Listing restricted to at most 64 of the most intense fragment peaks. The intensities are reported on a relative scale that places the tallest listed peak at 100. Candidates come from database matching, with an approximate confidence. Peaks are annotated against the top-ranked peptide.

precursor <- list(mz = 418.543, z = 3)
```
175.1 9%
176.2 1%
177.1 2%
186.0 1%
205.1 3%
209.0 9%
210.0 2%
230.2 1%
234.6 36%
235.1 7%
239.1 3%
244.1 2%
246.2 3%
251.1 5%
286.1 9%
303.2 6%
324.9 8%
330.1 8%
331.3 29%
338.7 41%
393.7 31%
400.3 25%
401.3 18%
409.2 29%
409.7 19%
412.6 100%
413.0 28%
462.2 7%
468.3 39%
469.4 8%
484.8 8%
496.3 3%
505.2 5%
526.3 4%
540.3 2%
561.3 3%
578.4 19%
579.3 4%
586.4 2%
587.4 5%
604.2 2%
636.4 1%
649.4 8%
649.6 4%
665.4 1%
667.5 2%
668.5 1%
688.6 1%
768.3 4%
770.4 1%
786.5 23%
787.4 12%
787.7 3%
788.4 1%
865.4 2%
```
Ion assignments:
  175.1 y1
  234.6 y4++
  286.1 b2
  303.2 y5++
  331.3 y3
  338.7 y6++
  393.7 b6++
  412.6 p-H2O+++
  462.2 b7++
  468.3 y4
  469.4 y4 M+1
  484.8 y8++
  540.3 b9++
  561.3 b4-NH3
  578.4 b4
  579.3 b4 M+1
  649.4 b5
  786.5 b6
  787.4 b6 M+1
Interpretation: ERYEAHHGVR
Confidence: 99%
Other candidates: none
Elemental formula: C53H80N20O16
Calculated mass: 1252.6061 Da
Matched intensity: 65%
Bonds covered: 6 of 9
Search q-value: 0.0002
Source protein: Chaperone protein ClpB (clpB, A0A1E7YLA4)
Position in protein: 355-364
Organism: Acidithiobacillus caldus

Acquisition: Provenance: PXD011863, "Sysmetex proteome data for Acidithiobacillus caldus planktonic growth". Taxonomy: Acidithiobacillus caldus. enzyme=trypsin. Instrument: LTQ Orbitrap Elite. Fragment m/z values are accurate only to about 0.5.